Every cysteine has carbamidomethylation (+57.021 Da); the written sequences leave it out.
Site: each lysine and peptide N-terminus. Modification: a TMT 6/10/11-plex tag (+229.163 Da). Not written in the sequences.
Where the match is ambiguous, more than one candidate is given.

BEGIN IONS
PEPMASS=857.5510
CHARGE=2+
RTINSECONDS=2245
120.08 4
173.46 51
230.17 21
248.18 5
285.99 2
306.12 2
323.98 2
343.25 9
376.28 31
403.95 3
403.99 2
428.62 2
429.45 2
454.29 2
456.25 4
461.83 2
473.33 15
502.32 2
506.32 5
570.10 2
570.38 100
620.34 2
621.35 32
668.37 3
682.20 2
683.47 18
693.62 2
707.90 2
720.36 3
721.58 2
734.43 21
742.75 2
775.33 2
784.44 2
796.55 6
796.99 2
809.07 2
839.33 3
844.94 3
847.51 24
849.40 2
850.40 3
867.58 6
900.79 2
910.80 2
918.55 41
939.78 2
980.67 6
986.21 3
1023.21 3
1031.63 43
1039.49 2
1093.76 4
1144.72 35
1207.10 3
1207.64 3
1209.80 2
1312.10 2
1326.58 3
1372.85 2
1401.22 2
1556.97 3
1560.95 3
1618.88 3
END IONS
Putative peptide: LYDILALLPPK
Chance of being right: 99%
Next best: -
PTMs: only the fixed ones
Calculated monoisotopic mass: 1713.0846 Da
Error: +1.6 ppm
Cleavages seen: 10 of 10
Protein: HEAT repeat-containing protein 5B (HEATR5B, Q9P2D3)
Residues: 673-683
Precursor neutral mass: 1713.087 Da
Peak assignments: 376.28 y1 | 473.33 y2 | 570.38 y3 | 683.47 y4 | 796.55 y5 | 867.58 y6 | 980.67 y7 | 1093.76 y8 | 343.25 b1 | 506.32 b2 | 621.35 b3 | 734.43 b4 | 847.51 b5 | 918.55 b6 | 1031.63 b7 | 1144.72 b8 | 230.17 cleaved tag

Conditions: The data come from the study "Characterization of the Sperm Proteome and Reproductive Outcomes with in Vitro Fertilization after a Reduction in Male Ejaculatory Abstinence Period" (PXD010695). The specimen is from Homo sapiens. Recorded for this sample: material: sperm from semen; clinical group: normal. Digestion enzyme: trypsin. Instrument and fragmentation method: Orbitrap Fusion, HCD.